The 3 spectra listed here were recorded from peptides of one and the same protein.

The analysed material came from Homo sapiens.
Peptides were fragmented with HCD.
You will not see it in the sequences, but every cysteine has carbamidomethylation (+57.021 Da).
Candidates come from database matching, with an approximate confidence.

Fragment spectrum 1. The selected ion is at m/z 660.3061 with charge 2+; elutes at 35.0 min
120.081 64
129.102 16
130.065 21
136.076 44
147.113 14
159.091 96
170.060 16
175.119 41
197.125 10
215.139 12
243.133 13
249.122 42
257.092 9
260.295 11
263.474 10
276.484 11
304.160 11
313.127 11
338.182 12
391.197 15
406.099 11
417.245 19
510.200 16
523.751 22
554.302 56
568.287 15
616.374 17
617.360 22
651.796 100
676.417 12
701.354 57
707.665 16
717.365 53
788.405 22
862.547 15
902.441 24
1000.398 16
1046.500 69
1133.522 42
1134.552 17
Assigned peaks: 175.12 (y(1)+), 304.16 (y(2)+), 417.25 (y(3)+), 554.30 (y(4)+), 717.37 (y(5)+), 788.41 (y(6)+), 902.44 (y(7)+), 1046.50 (y(9)+), 523.75 (y(9)++), 1133.52 (y(10)+), 313.13 (b(3)-H2O+), 651.80 (p-NH3++), 215.14 (internal IE-CO), 243.13 (internal IE), 136.08 (imm. Y), 159.09 (imm. W)
Interpretation: WSGSNAYHIER [0.99]

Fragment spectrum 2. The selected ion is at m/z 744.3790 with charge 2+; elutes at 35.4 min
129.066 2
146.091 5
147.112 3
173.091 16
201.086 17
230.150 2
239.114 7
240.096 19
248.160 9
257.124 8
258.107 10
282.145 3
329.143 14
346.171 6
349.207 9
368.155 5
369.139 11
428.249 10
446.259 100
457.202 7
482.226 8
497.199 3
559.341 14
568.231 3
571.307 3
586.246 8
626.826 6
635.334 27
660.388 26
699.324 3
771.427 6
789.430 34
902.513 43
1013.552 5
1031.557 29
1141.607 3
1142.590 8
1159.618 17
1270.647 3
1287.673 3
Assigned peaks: 147.11 (y(1)+), 248.16 (y(2)+), 349.21 (y(3)+), 446.26 (y(4)+), 559.34 (y(5)+), 660.39 (y(6)+), 789.43 (y(7)+), 902.51 (y(8)+), 1031.56 (y(9)+), 1159.62 (y(10)+), 1287.67 (y(11)+), 201.09 (b(2)+), 329.14 (b(3)+), 457.20 (b(4)+), 586.25 (b(5)+), 699.32 (b(6)+), 230.15 (y(2)-H2O+), 428.25 (y(4)-H2O+), 771.43 (y(7)-H2O+), 1013.55 (y(9)-H2O+), 1141.61 (y(10)-H2O+), 1142.59 (y(10)-NH3+), 571.31 (y(10)-H2O++), 1270.65 (y(11)-NH3+), 635.33 (y(11)-H2O++), 568.23 (b(5)-H2O+), 173.09 (a(2)+), 240.10 (internal EQ-H2O), 257.12 (internal QQ), 258.11 (internal EQ)
Interpretation: AEQQELETLPTTK [0.99]

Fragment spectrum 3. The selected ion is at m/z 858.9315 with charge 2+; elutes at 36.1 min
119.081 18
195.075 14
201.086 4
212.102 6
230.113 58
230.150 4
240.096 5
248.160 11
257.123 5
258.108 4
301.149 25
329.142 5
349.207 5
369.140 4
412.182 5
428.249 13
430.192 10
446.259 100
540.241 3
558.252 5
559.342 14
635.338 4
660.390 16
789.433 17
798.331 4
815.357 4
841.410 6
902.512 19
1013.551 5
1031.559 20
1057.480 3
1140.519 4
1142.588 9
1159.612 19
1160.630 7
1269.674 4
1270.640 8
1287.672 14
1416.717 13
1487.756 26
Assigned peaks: 248.16 (y(2)+), 349.21 (y(3)+), 446.26 (y(4)+), 559.34 (y(5)+), 660.39 (y(6)+), 789.43 (y(7)+), 902.51 (y(8)+), 1031.56 (y(9)+), 1159.61 (y(10)+), 1287.67 (y(11)+), 1416.72 (y(12)+), 1487.76 (y(13)+), 230.11 (b(2)+), 301.15 (b(3)+), 430.19 (b(4)+), 558.25 (b(5)+), 815.36 (b(7)+), 1057.48 (b(9)+), 230.15 (y(2)-H2O+), 428.25 (y(4)-H2O+), 1013.55 (y(9)-H2O+), 1142.59 (y(10)-NH3+), 1269.67 (y(11)-H2O+), 1270.64 (y(11)-NH3+), 635.34 (y(11)-H2O++), 212.10 (b(2)-H2O+), 412.18 (b(4)-H2O+), 540.24 (b(5)-H2O+), 798.33 (b(7)-NH3+), 1140.52 (b(10)-H2O+), 201.09 (internal AE), 240.10 (internal EQ-H2O), 257.12 (internal QQ), 258.11 (internal EQ), 329.14 (internal QAE)
Interpretation: TQAEQQELETLPTTK [0.99]

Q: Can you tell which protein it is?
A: Beta-crystallin A3 (CRYBA1, P05813).

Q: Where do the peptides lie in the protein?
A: TQAEQQELETLPTTK (3-17), AEQQELETLPTTK (5-17), WSGSNAYHIER (99-109).

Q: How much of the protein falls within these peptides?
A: Covered residues: 26/215 (12%).